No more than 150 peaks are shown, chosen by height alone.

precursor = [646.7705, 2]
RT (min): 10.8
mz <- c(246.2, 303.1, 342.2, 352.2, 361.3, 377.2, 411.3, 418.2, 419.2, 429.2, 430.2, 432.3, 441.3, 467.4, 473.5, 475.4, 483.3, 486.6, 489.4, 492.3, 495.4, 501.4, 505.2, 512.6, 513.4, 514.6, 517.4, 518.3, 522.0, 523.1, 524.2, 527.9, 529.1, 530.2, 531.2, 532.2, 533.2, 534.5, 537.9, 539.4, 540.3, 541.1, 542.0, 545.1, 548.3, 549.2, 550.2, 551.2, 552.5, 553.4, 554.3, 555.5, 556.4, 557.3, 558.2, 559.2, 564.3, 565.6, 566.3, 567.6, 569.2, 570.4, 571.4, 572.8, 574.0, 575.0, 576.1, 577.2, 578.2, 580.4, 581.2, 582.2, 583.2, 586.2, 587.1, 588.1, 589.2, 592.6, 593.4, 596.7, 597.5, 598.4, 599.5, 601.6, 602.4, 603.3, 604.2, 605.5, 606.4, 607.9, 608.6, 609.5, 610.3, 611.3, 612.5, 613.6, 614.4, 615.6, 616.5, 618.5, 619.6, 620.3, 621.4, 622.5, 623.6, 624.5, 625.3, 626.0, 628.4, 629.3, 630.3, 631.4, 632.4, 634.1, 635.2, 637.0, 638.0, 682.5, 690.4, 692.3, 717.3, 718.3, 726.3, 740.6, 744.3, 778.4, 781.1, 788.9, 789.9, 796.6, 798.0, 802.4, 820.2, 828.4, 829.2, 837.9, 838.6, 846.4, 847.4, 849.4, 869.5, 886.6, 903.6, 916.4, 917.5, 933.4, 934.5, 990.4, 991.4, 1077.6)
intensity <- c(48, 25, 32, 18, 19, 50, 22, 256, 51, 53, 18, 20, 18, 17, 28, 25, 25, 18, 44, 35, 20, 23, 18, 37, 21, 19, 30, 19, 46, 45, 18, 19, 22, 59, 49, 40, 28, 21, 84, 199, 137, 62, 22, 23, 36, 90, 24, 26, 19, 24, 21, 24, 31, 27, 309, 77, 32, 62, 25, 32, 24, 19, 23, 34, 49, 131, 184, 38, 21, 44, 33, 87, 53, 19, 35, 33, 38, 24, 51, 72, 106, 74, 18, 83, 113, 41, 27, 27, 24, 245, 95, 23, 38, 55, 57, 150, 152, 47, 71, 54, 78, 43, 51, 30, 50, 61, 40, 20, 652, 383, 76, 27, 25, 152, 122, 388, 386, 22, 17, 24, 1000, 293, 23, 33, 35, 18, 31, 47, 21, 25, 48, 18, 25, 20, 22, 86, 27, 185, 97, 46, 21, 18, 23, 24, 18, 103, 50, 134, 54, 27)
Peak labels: 717.3: y7, 558.2: b7-H2O, 718.3: y7 isotope, 539.4: y11++, 846.4: y8, 576.1: b7, 990.4: y10, 575.0: y12++, 933.4: y9, 847.4: y8 isotope, 549.2: y5, 559.2: b7-H2O isotope, 991.4: y10 isotope, 429.2: b6-H2O, 377.2: y3, 934.5: y9 isotope, 620.3: y6, 577.2: b7 isotope, 744.3: b9, 492.3: y4, 342.2: b5-H2O, 303.1: b4, 550.2: y5 isotope, 726.3: b9-H2O, 430.2: b6-H2O isotope
What it could be:
  GSASGSEPAGDSDR, 99%
Chemical formula: C48H77N17O25
Calculated mass: 1291.5277 Da
Precursor mass error: -0.9 ppm
Matched intensity: 31%
From protein: Biotin--protein ligase (HLCS, P50747)
Species: Homo sapiens
Neutral mass: 1291.526 Da

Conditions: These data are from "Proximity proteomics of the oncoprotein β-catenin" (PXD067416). The origin of the sample is Homo sapiens. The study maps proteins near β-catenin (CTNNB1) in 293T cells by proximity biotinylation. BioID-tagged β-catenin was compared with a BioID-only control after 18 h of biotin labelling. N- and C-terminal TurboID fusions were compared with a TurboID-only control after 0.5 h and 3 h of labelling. The peptides result from digestion with trypsin. Instrument: LTQ Orbitrap Velos, CID. Fragments were measured at unit resolution, so match them within 0.5 m/z.